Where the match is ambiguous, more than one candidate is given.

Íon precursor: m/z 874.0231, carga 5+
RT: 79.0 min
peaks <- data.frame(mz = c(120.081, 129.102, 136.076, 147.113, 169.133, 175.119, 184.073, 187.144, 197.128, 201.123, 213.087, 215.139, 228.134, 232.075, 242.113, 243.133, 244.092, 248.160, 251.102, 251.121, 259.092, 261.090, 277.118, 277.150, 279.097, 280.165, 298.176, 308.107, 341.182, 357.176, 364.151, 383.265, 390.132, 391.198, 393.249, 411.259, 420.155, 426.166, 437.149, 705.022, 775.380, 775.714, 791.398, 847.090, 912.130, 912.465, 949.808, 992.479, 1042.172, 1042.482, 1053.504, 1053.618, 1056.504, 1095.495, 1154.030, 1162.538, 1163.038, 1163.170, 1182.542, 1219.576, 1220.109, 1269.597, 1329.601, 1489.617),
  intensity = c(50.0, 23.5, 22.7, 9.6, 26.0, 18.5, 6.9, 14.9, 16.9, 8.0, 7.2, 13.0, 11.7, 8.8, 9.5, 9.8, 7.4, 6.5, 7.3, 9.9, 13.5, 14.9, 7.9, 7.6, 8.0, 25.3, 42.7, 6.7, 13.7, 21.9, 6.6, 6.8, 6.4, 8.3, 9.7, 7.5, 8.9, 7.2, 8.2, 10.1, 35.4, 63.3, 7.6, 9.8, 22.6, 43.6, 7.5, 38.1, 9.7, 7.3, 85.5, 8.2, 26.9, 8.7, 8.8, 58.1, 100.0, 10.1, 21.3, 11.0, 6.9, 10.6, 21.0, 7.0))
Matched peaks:
y1: 175.119
y16(2+): 992.479
y19(3+): 775.380
y23(3+): 912.130
b2: 228.134
b3: 357.176
b9: 1095.495
internal PVT-H2O: 280.165
internal PVT: 298.176
internal PDK: 341.182
internal YEA: 364.151
internal MEE: 390.132
internal PVTI: 411.259
internal DFY: 426.166
imm. F: 120.081
imm. Y: 136.076
y19(3+) isotope: 775.714
y23(3+) isotope: 912.465
Potential peptides:
1) LNEIDFYEAFMEEPVTIPDKPNSEEEIVNFVEEHRR selected as M+1: 0.60
Measured neutral mass: 4365.079 Da (M+1 peak)

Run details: The sample derives from Homo sapiens. Conditions of this sample: clinical group: histologically normal; time: fetal; material: liver; extract: basic reversed-phase peptide fractionation; method: basic reversed-phase fractionation, LTQ Orbitrap Elite; fraction: 07. The proteins underwent trypsin digestion. The experiment used HCD for fragmentation.